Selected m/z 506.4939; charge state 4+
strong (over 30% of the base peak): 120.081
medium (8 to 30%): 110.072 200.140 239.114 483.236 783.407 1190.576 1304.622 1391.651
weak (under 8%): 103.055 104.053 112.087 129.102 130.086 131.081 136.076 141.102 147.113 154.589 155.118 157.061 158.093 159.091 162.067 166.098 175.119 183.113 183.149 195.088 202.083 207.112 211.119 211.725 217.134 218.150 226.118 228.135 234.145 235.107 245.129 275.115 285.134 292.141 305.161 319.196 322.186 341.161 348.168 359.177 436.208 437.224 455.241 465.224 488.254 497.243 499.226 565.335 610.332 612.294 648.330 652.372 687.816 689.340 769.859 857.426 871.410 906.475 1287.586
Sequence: HTPFFSNYRP(ox)QFYFR
Probability correct: 40%
Runners-up: HTP(ox)FFSNYRPQFYFR (prob. 15%)
The site of the modification is ambiguous.
Neutral mass: 2021.946 Da
Assignments, taking the likeliest candidate:
Imm-F 120.081
b11 1391.651
b2 239.114
b4 483.236
Imm-H 110.072
y1 175.119
Imm-Y 136.076
y10^3 465.224
y6^2 437.224
y2 322.186
int(SN) 202.083
a2 211.119
int(PF-28) 217.134
b5-18 612.294
int(PF) 245.129
a4 455.241
y9^3 436.208
b11-17^2 687.816
int(FS) 235.107
b12^2 769.859
b6^2 359.177
y1-17 158.093
y2-17 305.161
Imm-R-17 112.087
int(FS-28) 207.112

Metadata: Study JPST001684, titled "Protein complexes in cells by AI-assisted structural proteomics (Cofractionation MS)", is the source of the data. Sampled organism(s): Bacillus subtilis subsp. subtilis str. 168. The sample: strain: 168. Proteins were cut into peptides with trypsin. Recorded on Q Exactive.